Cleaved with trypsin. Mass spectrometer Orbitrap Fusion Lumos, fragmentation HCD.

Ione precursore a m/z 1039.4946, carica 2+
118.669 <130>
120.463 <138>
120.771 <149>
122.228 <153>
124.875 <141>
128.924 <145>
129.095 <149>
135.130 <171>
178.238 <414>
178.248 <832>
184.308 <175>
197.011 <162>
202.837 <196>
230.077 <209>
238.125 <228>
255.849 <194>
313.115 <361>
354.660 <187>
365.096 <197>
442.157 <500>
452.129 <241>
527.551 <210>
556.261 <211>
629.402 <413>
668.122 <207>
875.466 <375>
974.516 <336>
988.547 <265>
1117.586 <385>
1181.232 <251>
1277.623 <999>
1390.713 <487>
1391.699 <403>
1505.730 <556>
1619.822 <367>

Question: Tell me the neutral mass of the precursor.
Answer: 2076.975 Da, i.e. (m/z − 1.00728) × 2.

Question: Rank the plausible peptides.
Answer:
- DNTELDLC(cam)EIMDELVLR	almost certain, 99%

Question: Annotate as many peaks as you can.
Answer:
- 230.08: b2
- 313.12: b3-18
- 442.16: b4-18
- 629.40: y5
- 875.47: y7
- 988.55: y8
- 1117.59: y9
- 1277.62: y10
- 1390.71: y11
- 1505.73: y12

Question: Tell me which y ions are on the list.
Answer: y5, y7, y8, y9, y10, y11 and y12.

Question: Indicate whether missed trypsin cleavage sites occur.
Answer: There are none.

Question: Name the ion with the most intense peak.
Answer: m/z 1277.623: y10, the last 10 residues (CEIMDELVLR), charge 1+.

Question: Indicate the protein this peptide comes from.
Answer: Biosynthetic arginine decarboxylase (speA, A0A246EVF7), residues 38 to 54.